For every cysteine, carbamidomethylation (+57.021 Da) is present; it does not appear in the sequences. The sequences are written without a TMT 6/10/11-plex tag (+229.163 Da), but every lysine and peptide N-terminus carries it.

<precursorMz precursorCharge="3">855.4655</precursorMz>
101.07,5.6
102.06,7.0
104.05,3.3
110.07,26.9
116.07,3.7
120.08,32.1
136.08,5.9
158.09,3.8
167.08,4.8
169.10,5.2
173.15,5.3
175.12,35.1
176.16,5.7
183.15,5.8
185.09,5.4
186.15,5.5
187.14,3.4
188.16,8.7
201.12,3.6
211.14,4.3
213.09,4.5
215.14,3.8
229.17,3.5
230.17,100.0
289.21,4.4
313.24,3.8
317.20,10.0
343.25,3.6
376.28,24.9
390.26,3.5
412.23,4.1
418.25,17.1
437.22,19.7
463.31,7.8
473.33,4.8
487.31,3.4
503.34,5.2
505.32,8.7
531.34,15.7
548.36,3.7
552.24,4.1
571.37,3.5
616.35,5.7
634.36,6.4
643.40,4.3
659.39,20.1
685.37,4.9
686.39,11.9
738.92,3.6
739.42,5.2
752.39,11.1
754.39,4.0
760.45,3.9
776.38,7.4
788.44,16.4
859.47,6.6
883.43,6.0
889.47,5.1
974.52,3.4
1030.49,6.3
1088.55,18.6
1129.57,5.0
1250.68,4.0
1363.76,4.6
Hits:
1) STLQEANDILNNLKDFDR, confident
Modifications: only the fixed ones | Mass error: +3.9 ppm | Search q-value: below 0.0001 | Source protein: Laminin subunit gamma-1 (Lamc1, P02468) | Location: 1356-1373 | Organism: Mus musculus | Measured neutral mass: 2563.375 Da | Stretches of unproven order: N7-D8, N11-K14, F16-D17
Peak identities: 101.07 [immonium Q], 102.06 [immonium E], 120.08 [immonium F], 158.09 [y1-NH3+], 175.12 [y1+], 230.17 [cleaved tag], 289.21 [a1+], 317.20 [b1+], 390.26 [a2+], 418.25 [b2+], 437.22 [y3+], 503.34 [a3+], 531.34 [b3+], 552.24 [y4+], 659.39 [b4+], 738.92 [y10++], 739.42 [y10++ 13C], 788.44 [b5+], 859.47 [b6+], 1088.55 [b8+], 1250.68 [y8+], 1363.76 [y9+]

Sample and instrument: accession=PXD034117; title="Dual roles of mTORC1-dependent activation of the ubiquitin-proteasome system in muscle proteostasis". The sample material stems from Mus musculus. The sample: material: skeletal muscle. Proteolysis was carried out with trypsin. Mass spectrometer: Q Exactive HF.